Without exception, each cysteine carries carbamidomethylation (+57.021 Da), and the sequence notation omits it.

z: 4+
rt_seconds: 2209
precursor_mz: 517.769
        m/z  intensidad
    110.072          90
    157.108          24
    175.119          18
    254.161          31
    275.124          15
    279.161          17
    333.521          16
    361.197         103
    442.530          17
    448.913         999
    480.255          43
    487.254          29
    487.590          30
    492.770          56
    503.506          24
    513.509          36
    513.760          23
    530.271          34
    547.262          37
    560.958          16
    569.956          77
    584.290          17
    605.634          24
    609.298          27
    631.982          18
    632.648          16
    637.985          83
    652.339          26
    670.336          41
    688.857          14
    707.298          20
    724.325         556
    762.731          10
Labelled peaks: 448.91 (y10^3+), 724.33 (b6), 361.20 (y2), 637.99 (y15^3+), 569.96 (b14^3+), 480.26 (b4), 547.26 (y4), 513.51 (p-17^4+), 530.27 (y12^3+), 254.16 (b2), 487.59 (y11^3+ 13C), 487.25 (y11^3+), 609.30 (b5), 157.11 (y1-18), 605.63 (y14^3+), 513.76 (p-17^4+ 13C), 707.30 (b6-17), 175.12 (y1), 631.98 (b15^3+), 688.86 (b11-17^2+)
First choice: RPPEEDFRRPLQGEWR, very high, 99%
Calculated monoisotopic mass: 2067.0399 Da | Intensity explained: 86% | From protein: RNA-binding protein 12B (RBM12B, Q8IXT5) | Location: 677-692 | Species: Homo sapiens | Residues whose order the peaks leave open: P3-E4, F7-Q12, G13-E14

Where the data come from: Sample source (organism): Homo sapiens. Sample conditions: strain: U2OS; material: cells; extract: SUMO-modified peptides enriched; method: Q Exactive HF, fractionated; fraction: fraction 4. Protein cleavage by trypsin. The technique used to fragment the peptides was HCD.